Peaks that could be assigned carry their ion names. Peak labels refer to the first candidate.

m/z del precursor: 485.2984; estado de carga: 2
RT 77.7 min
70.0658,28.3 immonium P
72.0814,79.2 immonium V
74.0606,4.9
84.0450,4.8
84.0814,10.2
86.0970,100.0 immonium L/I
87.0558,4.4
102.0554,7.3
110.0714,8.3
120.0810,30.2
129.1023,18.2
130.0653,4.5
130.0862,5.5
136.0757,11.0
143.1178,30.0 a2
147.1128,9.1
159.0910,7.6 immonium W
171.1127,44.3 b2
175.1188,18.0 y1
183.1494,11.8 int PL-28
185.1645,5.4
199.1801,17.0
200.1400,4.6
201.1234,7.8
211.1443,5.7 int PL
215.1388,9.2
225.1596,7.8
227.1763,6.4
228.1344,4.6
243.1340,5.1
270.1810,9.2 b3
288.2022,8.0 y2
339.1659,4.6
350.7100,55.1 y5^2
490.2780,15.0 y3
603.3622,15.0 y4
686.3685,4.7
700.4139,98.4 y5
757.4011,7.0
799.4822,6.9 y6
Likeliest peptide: GLVPLW(+15.99)LR
Certainty: probable
Elemental formula: C47H76N12O10; Mass error: +1.6 ppm; Matched intensity: 72%; Cleavages seen: 6 of 7; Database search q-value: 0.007; Species: Nasonia vitripennis; Observed mass: 968.582 Da; Stretches of unproven order: G1-L2

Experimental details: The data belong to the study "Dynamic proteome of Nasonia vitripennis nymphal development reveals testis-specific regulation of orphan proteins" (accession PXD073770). Species: Nasonia vitripennis. The protease used was trypsin. Measurements were performed with Q Exactive HF as the instrument.